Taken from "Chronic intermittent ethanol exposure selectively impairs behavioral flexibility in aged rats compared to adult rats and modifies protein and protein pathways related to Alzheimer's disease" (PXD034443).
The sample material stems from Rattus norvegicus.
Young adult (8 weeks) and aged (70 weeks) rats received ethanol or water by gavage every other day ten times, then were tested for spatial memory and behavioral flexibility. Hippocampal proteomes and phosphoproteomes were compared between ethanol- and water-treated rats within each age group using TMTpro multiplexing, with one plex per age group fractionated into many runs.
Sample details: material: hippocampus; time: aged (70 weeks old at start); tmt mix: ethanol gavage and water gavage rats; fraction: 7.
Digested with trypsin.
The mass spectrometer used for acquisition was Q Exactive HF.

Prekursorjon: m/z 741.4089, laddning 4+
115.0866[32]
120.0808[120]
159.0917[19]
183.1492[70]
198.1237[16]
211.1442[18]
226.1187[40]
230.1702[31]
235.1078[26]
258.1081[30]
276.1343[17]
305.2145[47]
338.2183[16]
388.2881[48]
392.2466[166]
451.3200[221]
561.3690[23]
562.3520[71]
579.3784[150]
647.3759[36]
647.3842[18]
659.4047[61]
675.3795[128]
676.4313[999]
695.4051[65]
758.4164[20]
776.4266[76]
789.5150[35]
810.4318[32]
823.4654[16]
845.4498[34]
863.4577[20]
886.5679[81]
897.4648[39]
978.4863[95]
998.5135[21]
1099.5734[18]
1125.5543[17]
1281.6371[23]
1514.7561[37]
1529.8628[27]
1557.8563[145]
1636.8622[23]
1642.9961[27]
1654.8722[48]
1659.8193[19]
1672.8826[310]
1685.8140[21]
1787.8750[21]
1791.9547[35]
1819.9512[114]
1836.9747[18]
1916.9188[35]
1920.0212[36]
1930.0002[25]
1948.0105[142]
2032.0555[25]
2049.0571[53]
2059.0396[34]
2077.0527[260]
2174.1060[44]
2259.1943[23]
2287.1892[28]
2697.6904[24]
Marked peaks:
451.3200	y1
579.3784	y2
676.4313	y3
789.5150	y4
886.5679	y5
392.2466	b1
675.3795	b3
776.4266	b4
863.4577	b5
978.4863	b6
1125.5543	b7
1557.8563	b8
1672.8826	b9
1819.9512	b10
1948.0105	b11
2077.0527	b12
2174.1060	b13
2287.1892	b14
561.3690	y2-H2O
562.3520	y2-NH3
659.4047	y3-NH3
758.4164	b4-H2O
845.4498	b5-H2O
1654.8722	b9-H2O
1930.0002	b11-H2O
2059.0396	b12-H2O
647.3842	a3
1529.8628	a8
1791.9547	a10
1920.0212	a11
2049.0571	a12
2259.1943	a14
183.1492	int. PL-CO
198.1237	int. PQ-CO
211.1442	int. PL
226.1187	int. PQ
258.1081	int. QE
276.1343	int. FQ
695.4051	int. DFK[TMTpro]
810.4318	int. DFK[TMTpro]D
823.4654	int. K[TMTpro]DFQ
120.0808	immonium F
159.0917	immonium W
305.2145	whole tag
Proposed peptides:
- [TMTpro]-SPWTSDFK[TMTpro]DFQEPLPQK[TMTpro] (confident)
Formula: C119[13C]21H211N25[15N]6O38; Theoretical neutral mass: 2961.6058 Da; Share of listed intensity explained: 88%; Cleavages seen: 15 of 16; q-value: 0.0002; Residues whose order the peaks leave open: P2-W3